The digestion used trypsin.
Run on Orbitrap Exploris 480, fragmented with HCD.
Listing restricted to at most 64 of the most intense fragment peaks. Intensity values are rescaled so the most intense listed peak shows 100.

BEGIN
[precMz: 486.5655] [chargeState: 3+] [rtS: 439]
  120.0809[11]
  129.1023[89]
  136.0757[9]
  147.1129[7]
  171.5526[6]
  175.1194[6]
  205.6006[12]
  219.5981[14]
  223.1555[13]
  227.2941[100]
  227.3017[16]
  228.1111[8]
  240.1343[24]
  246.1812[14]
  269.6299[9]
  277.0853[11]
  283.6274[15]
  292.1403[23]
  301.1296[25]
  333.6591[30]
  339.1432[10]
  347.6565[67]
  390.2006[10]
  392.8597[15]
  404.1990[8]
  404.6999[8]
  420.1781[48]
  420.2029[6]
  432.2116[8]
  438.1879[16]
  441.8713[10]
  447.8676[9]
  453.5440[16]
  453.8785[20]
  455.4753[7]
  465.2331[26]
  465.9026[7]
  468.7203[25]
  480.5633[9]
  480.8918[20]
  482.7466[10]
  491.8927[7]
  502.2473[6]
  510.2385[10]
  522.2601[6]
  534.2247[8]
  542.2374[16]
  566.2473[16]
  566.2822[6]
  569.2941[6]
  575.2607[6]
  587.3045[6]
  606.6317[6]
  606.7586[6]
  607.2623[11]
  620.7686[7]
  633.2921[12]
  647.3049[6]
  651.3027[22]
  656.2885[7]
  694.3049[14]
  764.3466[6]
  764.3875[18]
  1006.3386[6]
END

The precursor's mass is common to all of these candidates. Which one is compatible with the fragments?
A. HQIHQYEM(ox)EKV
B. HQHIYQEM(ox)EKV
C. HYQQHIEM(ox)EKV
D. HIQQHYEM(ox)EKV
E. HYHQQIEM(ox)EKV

E, HYHQQIEM(ox)EKV. b and y ion matches: 7 for A, 7 for B, 11 for C, 7 for D and 15 for E.

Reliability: 0.99
Ion assignments: 136.0757 is imm(Y); 219.5981 is b3^2+; 246.1812 is y2; 283.6274 is b4^2+; 301.1296 is b2; 339.1432 is b5-NH3^2+; 347.6565 is b5^2+; 404.1990 is b6^2+; 404.6999 is b6^2+ isotope; 420.1781 is b3-H2O; 438.1879 is b3; 465.2331 is parent-CH4SO^3+; 468.7203 is b7^2+; 480.5633 is parent-H2O^3+; 480.8918 is parent-NH3^3+; 502.2473 is y8-NH3^2+; 522.2601 is y4; 534.2247 is internal EM(ox)EK; 542.2374 is b8^2+; 566.2473 is b4; 587.3045 is y5-CH4SO; 606.7586 is b9^2+; 633.2921 is y5-H2O; 651.3027 is y5; 694.3049 is b5; 764.3875 is y6